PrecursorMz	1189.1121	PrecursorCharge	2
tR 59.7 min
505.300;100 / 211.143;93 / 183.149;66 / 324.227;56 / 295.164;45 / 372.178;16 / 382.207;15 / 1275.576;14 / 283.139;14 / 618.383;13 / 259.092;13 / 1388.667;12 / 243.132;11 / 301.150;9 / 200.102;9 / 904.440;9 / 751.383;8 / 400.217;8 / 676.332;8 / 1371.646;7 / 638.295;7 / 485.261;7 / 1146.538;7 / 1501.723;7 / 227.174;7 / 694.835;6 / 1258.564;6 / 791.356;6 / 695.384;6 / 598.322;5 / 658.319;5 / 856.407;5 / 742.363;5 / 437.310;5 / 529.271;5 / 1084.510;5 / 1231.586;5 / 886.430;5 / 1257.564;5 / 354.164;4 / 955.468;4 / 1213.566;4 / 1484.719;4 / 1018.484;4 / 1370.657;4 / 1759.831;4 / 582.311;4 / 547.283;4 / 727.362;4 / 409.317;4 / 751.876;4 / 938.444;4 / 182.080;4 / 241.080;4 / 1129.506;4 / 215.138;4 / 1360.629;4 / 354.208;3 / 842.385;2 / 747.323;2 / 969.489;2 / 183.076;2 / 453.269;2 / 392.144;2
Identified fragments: 505.30 [y4], 211.14 [int LP], 183.15 [int LP-CO], 324.23 [int LPI], 295.16 [y2], 372.18 [int LEE], 382.21 [b4-H2O], 1275.58 [b11], 283.14 [b3-H2O], 618.38 [y5], 259.09 [int EE], 1388.67 [b12], 243.13 [int EL], 301.15 [b3], 200.10 [b2], 904.44 [b8], 400.22 [b4], 676.33 [b6], 1371.65 [b12-NH3], 485.26 [int ELLE], 1146.54 [b10], 227.17 [int LL], 1258.56 [b11-NH3], 791.36 [b7], 658.32 [b6-H2O], 437.31 [int LPIL], 529.27 [b5-H2O], 886.43 [b8-H2O], 1257.56 [b11-H2O], 354.16 [int LEE-H2O], 1484.72 [b13-NH3], 1018.48 [b9], 1370.66 [b12-H2O], 1759.83 [b15], 547.28 [b5], 182.08 [y1], 241.08 [int EE-H2O], 1129.51 [b10-NH3], 215.14 [int EL-CO], 183.08 [b2-NH3], 453.27 [int ELPI], 392.14 [int FED]
What it could be:
1. AQTVFEDLNQELLEELPILY 99%
Chemical formula: C109H169N23O36
Mass error: -0.2 ppm
Share of listed intensity explained: 86%
Bonds covered: 15 of 19
Protein match: Bridging integrator 2 (BIN2, Q9UBW5)
Residues: 180-199
Organism: Homo sapiens
Observed mass: 2376.210 Da
Order not shown by the fragments: A1-Q2, L13-E15, P17-I18

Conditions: Sample: Homo sapiens. How were the ions fragmented? By HCD.